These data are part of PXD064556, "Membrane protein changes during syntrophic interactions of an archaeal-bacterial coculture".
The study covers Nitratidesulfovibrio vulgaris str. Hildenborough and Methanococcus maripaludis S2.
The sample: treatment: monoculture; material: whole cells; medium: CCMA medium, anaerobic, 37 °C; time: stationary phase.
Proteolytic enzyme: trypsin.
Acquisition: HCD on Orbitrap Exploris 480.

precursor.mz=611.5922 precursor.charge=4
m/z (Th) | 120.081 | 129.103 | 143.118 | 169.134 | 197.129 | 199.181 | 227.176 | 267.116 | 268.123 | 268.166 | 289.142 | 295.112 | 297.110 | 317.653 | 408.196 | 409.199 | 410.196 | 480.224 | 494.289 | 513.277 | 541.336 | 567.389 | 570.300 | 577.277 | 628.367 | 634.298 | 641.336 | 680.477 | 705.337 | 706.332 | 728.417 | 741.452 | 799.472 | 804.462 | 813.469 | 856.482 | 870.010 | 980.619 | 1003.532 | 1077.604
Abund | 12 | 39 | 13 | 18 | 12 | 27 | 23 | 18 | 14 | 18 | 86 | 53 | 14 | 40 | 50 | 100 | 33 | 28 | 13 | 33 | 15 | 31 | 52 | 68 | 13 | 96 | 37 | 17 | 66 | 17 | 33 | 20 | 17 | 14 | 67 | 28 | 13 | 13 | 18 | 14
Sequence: KIADLSLDFGKPVALGIAGPGM[Oxidation]TR (fairly high)
Modified residues: oxidation on M22 | Calculated mass: 2442.3305 Da | Error: +3.8 ppm | Bond coverage: 10 of 23 | Protein match: 6,7-dimethyl-8-ribityllumazine synthase (ribH, P61730) | Organism: Methanococcus maripaludis
Peak assignments: 634.298 -> y6; 289.142 -> y5 2+; 577.277 -> y5; 813.469 -> b16 2+; 705.337 -> y7; 570.300 -> y6-CH4SO; 317.653 -> y6 2+; 641.336 -> y7-CH4SO; 513.277 -> y5-CH4SO; 728.417 -> b14 2+; 856.482 -> b8; 480.224 -> y4; 741.452 -> b7; 268.166 -> PVA internal; 169.134 -> PV-CO internal; 541.336 -> b5; 804.462 -> b16-H2O 2+; 628.367 -> b6; 870.010 -> b17 2+; 120.081 -> immonium F; 197.129 -> PV internal